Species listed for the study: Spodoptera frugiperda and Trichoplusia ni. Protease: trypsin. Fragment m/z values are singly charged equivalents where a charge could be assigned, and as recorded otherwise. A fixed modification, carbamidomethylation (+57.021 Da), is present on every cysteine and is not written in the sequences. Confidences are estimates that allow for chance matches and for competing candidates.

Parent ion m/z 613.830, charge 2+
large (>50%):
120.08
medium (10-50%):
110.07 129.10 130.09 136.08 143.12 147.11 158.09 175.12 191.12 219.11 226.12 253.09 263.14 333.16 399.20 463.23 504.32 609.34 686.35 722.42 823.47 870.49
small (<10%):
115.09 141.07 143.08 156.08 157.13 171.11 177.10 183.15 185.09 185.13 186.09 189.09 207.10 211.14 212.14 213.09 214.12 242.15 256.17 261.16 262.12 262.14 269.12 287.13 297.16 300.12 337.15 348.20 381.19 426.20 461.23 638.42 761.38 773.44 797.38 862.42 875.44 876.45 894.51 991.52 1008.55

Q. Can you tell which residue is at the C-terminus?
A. Lysine, K.

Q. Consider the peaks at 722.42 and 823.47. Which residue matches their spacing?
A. The residue matching the gap of 101.05 is threonine (T), residue mass 101.05.

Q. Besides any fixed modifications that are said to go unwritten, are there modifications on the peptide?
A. No.

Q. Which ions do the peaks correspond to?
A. y1 +K = 147.11, y3 +HD = 399.20, y5 +PI = 609.34, y6 +L = 722.42, y7 +T = 823.47, y8 +A = 894.51, y9 +N = 1008.55, b2 +AF = 219.11, b3 +N = 333.16, y1-H2O = 129.10, y1-NH3 = 130.09, y3-H2O = 381.19, y9-NH3 = 991.52, a2 = 191.12, int(NA-CO) = 158.09, int(LP-CO) = 183.15, int(NA) = 186.09, int(LP) = 211.14, int(HD) = 253.09, int(FN) = 262.12, int(NAT-H2O) = 269.12, int(NAT) = 287.13, int(PIH) = 348.20, int(PIHD) = 463.23, Imm-H = 110.07, Imm-F = 120.08

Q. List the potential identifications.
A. AFNATLPIHDK
ID confidence: 99%

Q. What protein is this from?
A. Condensin complex subunit 2 (LOC118272724, A0A9R0D9D7, Spodoptera frugiperda), residues 239 to 249; it is shared, with other genes numbering 2.